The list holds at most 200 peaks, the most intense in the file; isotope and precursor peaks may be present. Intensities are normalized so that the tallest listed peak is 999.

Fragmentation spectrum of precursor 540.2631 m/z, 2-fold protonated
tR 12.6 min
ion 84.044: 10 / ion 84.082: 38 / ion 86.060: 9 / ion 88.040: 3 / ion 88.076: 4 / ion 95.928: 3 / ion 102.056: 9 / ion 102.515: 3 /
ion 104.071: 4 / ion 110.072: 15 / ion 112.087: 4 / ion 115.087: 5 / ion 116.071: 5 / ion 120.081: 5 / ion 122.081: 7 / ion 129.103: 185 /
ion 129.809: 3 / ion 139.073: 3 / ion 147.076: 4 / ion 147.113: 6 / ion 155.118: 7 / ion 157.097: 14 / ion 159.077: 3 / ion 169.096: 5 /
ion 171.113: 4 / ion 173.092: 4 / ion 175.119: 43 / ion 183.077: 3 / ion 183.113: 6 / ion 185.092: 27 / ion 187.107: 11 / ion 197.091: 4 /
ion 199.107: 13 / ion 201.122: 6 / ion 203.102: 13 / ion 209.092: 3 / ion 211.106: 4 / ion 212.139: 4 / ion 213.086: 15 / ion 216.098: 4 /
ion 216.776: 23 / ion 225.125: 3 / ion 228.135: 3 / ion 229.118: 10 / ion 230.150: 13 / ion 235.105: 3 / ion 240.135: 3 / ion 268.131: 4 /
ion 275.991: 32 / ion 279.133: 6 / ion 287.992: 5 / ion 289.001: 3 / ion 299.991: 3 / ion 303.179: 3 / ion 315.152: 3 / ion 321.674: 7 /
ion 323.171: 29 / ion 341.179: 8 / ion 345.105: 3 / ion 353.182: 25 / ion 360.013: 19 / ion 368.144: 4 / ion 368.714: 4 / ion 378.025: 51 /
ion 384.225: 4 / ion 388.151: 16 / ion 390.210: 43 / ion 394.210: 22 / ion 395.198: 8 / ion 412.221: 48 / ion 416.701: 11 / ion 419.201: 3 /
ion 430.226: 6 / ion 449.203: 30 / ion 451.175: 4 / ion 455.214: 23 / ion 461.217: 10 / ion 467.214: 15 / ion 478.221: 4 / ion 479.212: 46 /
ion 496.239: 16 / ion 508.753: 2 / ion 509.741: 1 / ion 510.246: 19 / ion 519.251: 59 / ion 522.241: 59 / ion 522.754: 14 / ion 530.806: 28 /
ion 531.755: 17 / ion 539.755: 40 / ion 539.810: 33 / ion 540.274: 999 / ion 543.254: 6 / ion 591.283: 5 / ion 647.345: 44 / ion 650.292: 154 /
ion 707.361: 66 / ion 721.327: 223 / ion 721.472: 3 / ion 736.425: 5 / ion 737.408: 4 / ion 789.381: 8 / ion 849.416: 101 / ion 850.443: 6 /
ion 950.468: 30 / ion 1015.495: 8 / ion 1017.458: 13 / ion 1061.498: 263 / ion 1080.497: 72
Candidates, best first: {"ETKAMESQR": 0.99}
Formula: C42H74N14O17S | Monoisotopic mass: 1078.5077 Da | Error: +3.6 ppm | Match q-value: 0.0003 | Neutral mass: 1078.512 Da
Ion assignments: 84.044 -> immonium E-H2O, 84.082 -> immonium K-NH3, 102.056 -> a1, 112.087 -> immonium R-NH3, 175.119 -> y1, 203.102 -> a2, 213.086 -> b2-H2O, 303.179 -> y2, 341.179 -> b3-H2O, 390.210 -> y3, 412.221 -> b4-H2O, 416.701 -> y7-NH3^2, 430.226 -> b4, 519.251 -> y4, 531.755 -> precursor-NH3^2, 543.254 -> b5-H2O, 650.292 -> y5, 721.327 -> y6, 849.416 -> y7, 950.468 -> y8

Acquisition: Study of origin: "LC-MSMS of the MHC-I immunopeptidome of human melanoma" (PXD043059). Species sampled: Homo sapiens. Experimental condition: extract: MHC class I immunoprecipitated peptides. No protease was added before measurement. What were the spectra measured on? orbitrap.